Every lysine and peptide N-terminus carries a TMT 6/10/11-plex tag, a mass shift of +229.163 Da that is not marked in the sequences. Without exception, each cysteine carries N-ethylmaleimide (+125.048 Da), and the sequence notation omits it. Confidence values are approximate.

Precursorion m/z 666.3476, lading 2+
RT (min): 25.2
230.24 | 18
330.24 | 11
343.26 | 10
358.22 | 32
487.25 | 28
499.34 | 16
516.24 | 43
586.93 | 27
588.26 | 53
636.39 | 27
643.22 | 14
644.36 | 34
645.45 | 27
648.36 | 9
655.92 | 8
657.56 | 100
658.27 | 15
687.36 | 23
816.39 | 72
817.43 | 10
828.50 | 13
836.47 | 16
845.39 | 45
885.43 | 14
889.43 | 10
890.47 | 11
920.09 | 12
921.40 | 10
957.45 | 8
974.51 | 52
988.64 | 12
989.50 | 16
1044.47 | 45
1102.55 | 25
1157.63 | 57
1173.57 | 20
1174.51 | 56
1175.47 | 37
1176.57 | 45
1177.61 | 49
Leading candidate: QETVECLR (99%)
Modified residues: only the fixed ones
Chemical formula: C53[13C]4H95N14[15N]O19S
Monoisotopic mass: 1330.6754 Da
Intensity explained: 52%
Bond coverage: 7 of 7
Protein match: Calcium/calmodulin-dependent protein kinase type II subunit gamma (Camk2g, Q923T9)
Protein positions: 285-292
Species: Mus musculus
Order not fixed by the main ion series: none
Fragment matches:
- 516.24: y3
- 845.39: y6
- 974.51: y7
- 358.22: b1
- 487.25: b2
- 588.26: b3
- 687.36: b4
- 816.39: b5
- 1044.47: b6
- 1157.63: b7
- 957.45: y7-17
- 330.24: a1
- 657.56: parent-18^2+
- 658.27: parent-17^2+
- 817.43: b5 M+1

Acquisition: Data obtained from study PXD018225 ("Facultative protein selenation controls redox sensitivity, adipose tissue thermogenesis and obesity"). The sample was taken from Mus musculus. Protein digestion was performed with trypsin. Fragmentation: CID; instrument: LTQ Orbitrap Velos. MS2 resolution: low (0.5 m/z tolerance).